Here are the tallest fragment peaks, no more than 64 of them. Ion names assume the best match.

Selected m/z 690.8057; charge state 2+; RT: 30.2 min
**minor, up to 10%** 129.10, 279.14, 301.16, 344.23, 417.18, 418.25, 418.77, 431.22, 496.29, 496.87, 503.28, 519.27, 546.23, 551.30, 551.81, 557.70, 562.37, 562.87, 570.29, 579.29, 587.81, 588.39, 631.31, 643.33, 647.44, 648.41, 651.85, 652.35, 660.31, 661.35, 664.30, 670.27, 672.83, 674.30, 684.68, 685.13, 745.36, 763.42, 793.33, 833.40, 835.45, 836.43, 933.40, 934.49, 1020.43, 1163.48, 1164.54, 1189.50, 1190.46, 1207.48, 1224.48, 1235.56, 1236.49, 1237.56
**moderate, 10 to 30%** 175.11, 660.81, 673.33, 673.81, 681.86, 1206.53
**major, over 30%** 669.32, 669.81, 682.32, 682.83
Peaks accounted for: 175.11 = y1 +R, 418.25 = y3 +QD, 835.45 = y6 +FNR, 587.81 = y9 2+ +HSD, 344.23 = b2 +(+43.01)-YH, 431.22 = b3 +S, 546.23 = b4 +D, 1206.53 = b9, 933.40 = y7-NH3, 1020.43 = y8-NH3, 1189.50 = b9-NH3, 681.86 = precursor-H2O 2+, 836.43 = y6 13C, 1190.46 = b9-NH3 13C, 1207.48 = b9 13C
Suggested sequence: (+43.01)-YHSDFNRQDR
Certainty: high, 85%
Modified residues: carbamylation on the N-terminus; Explained intensity: 18%; Bonds covered: 6 of 9; From protein: Scaffold attachment factor B1 (SAFB, Q15424); Species: Homo sapiens; Measured neutral mass: 1379.597 Da

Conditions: The origin of the sample is Homo sapiens. The protease used was trypsin. The mass spectrometer used was Orbitrap Fusion Lumos, with HCD as the fragmentation method. The fragment scans are low resolution (about ±0.5 m/z).